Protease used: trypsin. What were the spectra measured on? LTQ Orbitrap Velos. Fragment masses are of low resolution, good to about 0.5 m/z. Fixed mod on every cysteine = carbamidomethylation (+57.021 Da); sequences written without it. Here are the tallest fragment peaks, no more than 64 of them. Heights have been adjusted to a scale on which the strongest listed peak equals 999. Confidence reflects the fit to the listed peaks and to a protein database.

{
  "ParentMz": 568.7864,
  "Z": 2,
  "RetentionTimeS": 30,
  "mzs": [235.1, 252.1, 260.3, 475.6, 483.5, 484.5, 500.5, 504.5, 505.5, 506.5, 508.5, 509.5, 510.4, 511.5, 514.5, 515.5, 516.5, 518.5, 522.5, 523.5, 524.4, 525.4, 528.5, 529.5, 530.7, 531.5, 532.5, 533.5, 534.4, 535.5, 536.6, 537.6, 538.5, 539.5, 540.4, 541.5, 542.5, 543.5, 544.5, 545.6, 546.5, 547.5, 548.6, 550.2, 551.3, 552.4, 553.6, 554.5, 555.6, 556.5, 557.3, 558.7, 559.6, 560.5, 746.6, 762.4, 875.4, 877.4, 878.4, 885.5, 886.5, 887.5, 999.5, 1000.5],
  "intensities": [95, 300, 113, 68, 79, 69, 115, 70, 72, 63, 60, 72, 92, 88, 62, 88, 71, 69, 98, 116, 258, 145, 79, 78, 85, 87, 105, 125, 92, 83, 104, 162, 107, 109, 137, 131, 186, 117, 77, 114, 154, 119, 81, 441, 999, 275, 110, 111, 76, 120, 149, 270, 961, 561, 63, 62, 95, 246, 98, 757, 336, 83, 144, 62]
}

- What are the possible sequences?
  HNPANIDDLK - very strong

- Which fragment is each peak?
  235.1,b(2)-NH3
252.1,b(2)
260.3,y(2)
500.5,y(9)^2
559.6,precursor-H2O^2
762.4,b(7)
877.4,b(8)
878.4,b(8) M+1
885.5,y(8)
886.5,y(8) M+1
999.5,y(9)
1000.5,y(9) M+1

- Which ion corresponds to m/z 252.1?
  m/z 252.1 = b(2); the first 2 residues (HN), charge 1+.

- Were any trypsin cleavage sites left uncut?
  No, none.

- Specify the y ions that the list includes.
  y2, y8 and y9.

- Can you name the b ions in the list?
  b2, b7 and b8.